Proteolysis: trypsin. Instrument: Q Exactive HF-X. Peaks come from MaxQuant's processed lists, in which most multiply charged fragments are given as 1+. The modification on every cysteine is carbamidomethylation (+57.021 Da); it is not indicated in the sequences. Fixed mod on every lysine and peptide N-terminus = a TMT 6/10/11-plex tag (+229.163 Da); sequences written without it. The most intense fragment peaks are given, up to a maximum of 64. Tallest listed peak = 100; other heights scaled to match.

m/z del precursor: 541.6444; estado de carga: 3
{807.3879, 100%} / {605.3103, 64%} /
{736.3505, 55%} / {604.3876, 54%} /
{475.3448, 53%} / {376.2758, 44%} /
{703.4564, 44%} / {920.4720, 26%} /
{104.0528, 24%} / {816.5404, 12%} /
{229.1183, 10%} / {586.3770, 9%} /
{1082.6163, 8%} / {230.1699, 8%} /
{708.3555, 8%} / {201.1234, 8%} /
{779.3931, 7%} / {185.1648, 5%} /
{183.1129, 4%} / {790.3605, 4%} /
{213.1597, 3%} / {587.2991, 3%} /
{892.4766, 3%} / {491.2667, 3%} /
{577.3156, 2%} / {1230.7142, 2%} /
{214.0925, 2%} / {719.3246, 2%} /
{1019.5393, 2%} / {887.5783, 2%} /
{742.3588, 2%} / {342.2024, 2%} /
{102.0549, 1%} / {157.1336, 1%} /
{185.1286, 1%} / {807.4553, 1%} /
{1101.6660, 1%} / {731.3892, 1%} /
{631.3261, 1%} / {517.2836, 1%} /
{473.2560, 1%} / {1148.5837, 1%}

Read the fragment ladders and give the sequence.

The 3+ precursor ion, m/z 541.6444, has neutral mass 1621.911 Da.

The y series goes from the C-terminus, and its starting value is water plus a proton (19.018):
y1 376.2758: +357.2580 = K(+229.16)
y2 475.3448: +99.0690 = V
y3 604.3876: +129.0428 = E
y4 703.4564: +99.0688 = V
y5 816.5404: +113.0840 = L/I
y6 887.5783: +71.0379 = A
From the final y ion to the full peptide (MH+): 735.34 = residues left unassigned

b ions read from the N-terminal end; the starting point is a proton (1.007):
b ion 491.2667: +490.2594 = a gap that may be C(+57.02) + T, or F + N, or M(+15.99) + N, after taking off the terminal +229.16 (this step gives no order)
b ion 605.3103: +114.0436 = N
b ion 736.3505: +131.0402 = M
b ion 807.3879: +71.0374 = A
b ion 920.4720: +113.0841 = L/I
b ion 1019.5393: +99.0673 = V
b ion 1148.5837: +129.0444 = E
Mass difference, last b ion to MH+ minus H2O: 456.32 = a gap that may be K(+229.16) + V (this step gives no order)

Partial sequence: {490.2594}NMALVEVK. L is written for L/I.

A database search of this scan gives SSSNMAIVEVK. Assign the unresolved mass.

- (+229.16)-SSS: calculated 490.259, observed 490.2594
Whole peptide: calculated 1621.911 Da, measured 1621.911.

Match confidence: 99%
Peak labels: immonium E = 102.0549, immonium M = 104.0528, internal-AI-CO = 157.1336, internal-AI = 185.1286, internal-IV-CO = 185.1648, internal-VE-CO = 201.1234, internal-IV = 213.1597, internal-VE = 229.1183, cleaved tag = 230.1699, internal-IVE = 342.2024, y1 = 376.2758, b3-H2O = 473.2560, y2 = 475.3448, b3 = 491.2667, a4 = 577.3156, y3-H2O = 586.3770, b4-H2O = 587.2991, y3 = 604.3876, b4 = 605.3103, y4 = 703.4564, a5 = 708.3555, b5-NH3 = 719.3246, b5 = 736.3505, a6 = 779.3931, b6-NH3 = 790.3605, b6 = 807.3879, y5 = 816.5404, y6 = 887.5783, a7 = 892.4766, b7 = 920.4720, b8 = 1019.5393, b9 = 1148.5837